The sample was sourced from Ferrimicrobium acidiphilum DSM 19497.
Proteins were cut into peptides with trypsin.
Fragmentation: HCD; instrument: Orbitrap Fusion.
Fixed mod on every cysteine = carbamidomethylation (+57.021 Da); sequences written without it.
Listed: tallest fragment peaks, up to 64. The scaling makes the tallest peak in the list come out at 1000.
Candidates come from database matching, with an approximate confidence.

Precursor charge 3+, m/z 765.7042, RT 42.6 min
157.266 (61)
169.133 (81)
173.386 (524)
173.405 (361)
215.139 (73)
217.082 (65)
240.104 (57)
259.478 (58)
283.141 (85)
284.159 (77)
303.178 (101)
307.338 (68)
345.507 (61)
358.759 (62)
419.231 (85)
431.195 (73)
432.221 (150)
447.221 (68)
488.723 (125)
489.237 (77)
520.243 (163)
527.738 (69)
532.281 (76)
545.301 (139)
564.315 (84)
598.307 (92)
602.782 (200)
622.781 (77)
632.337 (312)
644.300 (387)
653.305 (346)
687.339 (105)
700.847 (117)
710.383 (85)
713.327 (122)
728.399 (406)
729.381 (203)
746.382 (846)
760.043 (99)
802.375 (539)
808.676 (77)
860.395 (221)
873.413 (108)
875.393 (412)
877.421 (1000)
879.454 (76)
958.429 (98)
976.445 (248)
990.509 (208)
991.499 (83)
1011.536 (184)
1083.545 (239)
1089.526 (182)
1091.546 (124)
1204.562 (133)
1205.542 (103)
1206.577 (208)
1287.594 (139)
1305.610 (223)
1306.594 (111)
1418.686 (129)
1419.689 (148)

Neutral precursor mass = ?
In daltons, 2294.091, from (m/z − 1.00728) × 3.

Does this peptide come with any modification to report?
Yes, the peptide carries oxidation on M1.

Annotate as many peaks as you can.
y2 +QR 303.178, y3 +E 432.221, y4 +I 545.301, y5 +S 632.337, y6 +N 746.382, y7 +M 877.421, y8 +L 990.509, y9 +T 1091.546, y10 +D 1206.577, b7 875.393, b8 +T 976.445, b8(2+) 488.723, b9 +I 1089.526, b10 +D 1204.562, b10(2+) 602.782, b11 +T 1305.610, b11(2+) 653.305, b12 +L 1418.686, y7-17 860.395, b8-18 958.429, b11-18 1287.594, b11-18(2+) 644.300, b12-18(2+) 700.847, int IT 215.139, int DT 217.082, b12 iso1 1419.689

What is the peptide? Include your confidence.
M(+15.99)DDDRLITIDTLMNSIEQR
Estimated probability: 99%